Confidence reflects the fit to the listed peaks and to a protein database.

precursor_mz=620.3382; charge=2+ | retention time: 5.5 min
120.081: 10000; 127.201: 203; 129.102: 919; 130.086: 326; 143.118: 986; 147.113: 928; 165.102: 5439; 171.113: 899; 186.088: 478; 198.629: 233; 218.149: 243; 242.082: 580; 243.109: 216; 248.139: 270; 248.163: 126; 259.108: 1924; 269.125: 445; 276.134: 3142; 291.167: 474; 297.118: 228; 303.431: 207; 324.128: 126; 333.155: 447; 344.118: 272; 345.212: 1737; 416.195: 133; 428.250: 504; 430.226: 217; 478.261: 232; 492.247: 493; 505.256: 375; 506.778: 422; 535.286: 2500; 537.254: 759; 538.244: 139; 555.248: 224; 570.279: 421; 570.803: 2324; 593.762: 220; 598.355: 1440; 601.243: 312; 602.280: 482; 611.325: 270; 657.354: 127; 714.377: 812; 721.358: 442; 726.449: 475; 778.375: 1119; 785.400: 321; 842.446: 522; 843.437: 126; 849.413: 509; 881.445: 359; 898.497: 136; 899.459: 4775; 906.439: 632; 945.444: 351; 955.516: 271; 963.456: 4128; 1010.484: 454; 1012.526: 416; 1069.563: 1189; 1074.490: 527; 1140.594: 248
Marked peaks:
ion	m/z
y1 +K	147.113
y3 +GS	291.167
y6 +PPI	598.355
y7 +K	726.449
y9 +GD	898.497
y10 +G	955.516
y10(2+)	478.261
y11(2+) +G	506.778
y12 +G	1069.563
y12(2+)	535.286
y13 +A	1140.594
y13(2+)	570.803
b2 +VA	171.113
y1-H2O	129.102
y1-NH3	130.086
b9-H2O	721.358
a2	143.118
precursor-H2O(2+)	611.325
int(AGG)	186.088
int(AGGG)	243.109
Possible sequences:
1. VAGGGGDKPPIGSK (confident)
Calculated mass: 1238.6619 Da
Backbone bonds with an ion: 9 of 13
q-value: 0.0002
Observed mass: 1238.662 Da
Order taken from the database: G6-D7, P9-I11, G12-S13

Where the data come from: Proteins were subjected to digestion with trypsin. Fragment ions were generated by HCD.